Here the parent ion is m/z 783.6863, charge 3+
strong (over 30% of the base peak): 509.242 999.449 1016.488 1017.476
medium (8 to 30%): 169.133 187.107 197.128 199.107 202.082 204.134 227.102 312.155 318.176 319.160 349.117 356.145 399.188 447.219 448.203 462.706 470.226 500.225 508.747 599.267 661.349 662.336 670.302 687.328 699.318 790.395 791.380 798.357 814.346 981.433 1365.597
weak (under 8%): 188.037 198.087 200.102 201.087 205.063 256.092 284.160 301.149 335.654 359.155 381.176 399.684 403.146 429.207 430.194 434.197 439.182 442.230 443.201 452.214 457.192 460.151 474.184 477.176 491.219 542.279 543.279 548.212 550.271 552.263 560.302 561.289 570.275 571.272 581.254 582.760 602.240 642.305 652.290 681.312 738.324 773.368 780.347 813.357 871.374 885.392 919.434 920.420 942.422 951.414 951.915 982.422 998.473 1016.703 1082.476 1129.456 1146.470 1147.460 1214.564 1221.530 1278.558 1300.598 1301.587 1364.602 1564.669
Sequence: SVPVDSAEAQSGGM(+15.99)PEETLEN(+0.98)GK (prob. 90%)
Modified residues: oxidation on M14 and deamidation on N21 | Mass error: +1.9 ppm | Share of listed intensity explained: 50% | Protein: ATP-dependent RNA helicase DDX18 (Ddx18, Q8K363) | Observed mass: 2348.037 Da | Residues the ladder does not order: S1-V2, V4-E8, A9-Q10, G22-K23
Annotation: 187.107 b2, 202.082 SGG internal, 204.134 y2, 284.160 b3, 301.149 y3-H2O, 312.155 PVD internal, 319.160 y3, 349.117 SGGM(+15.99) internal, 356.145 PEE internal, 359.155 SAEA internal, 399.188 PVDS internal, 403.146 DSAE internal, 430.194 y4-H2O, 448.203 y4, 457.192 PEET internal, 470.226 PVDSA internal, 509.242 y9++, 543.279 y5-H2O, 561.289 y5, 570.275 PEETL internal, 582.760 y10++, 599.267 PVDSAE internal, 662.336 y6, 699.318 PEETLE internal, 738.324 y14-H2O++, 773.368 y7-H2O, 791.380 y7, 920.420 y8, 999.449 y9-H2O, 1017.476 y9, 1221.530 y11, 1278.558 y12, 1301.587 y13-CH4SO, 1365.597 y13, 1564.669 y15

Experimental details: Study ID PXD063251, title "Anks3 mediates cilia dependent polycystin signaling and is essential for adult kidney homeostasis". The analysed material came from Mus musculus. Conditions of this sample: strain: Pkd1 flox/flox; Pax8rtTA; TetOCre; material: primary kidney cell culture; extract: anti-Anks3 immunoprecipitate, 75 kDa gel band. Protein cleavage by trypsin. Instrument used: Q Exactive Plus.